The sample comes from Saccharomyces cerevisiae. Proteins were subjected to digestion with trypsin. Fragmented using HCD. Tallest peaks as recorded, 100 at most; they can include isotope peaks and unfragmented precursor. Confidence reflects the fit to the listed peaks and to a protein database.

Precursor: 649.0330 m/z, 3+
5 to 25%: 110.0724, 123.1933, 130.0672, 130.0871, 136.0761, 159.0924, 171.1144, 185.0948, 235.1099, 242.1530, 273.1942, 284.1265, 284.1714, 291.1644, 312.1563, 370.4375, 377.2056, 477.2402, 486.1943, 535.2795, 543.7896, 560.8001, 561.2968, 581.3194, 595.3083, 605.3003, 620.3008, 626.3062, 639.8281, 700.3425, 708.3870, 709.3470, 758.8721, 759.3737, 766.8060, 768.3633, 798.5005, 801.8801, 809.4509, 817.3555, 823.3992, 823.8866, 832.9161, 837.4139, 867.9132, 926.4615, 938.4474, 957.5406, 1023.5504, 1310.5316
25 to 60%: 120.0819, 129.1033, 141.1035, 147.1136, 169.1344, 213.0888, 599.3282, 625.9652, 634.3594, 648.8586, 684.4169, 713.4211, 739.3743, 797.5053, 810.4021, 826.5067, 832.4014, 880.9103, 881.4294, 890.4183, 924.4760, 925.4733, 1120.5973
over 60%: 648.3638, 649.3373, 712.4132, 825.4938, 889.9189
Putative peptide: RQNISLLPVDTLFATEK
Confidence in the match: near certain, 99%
PTMs: none; Matched intensity: 38%; Bonds covered: 10 of 16; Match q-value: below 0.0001; Species: Saccharomyces cerevisiae; Order not shown by the fragments: R1-S5, F13-A14, T15-E16
Fragment matches:
imm F	120.0819
y1-H2O	129.1033
y2-NH3²⁺	130.0672
y1-NH3	130.0871
y1	147.1136
b5-H2O²⁺	291.1644
internal PVD	312.1563
y3	377.2056
internal DTLF	477.2402
y10²⁺	560.8001
y10²⁺ iso1	561.2968
b5-H2O	581.3194
y5	595.3083
b5	599.3282
a6	684.4169
y6	708.3870
b6	712.4132
b6 iso1	713.4211
a7	797.5053
y7	809.4509
b7	825.4938
y8	924.4760
y8 iso1	925.4733
y9	1023.5504
y10	1120.5973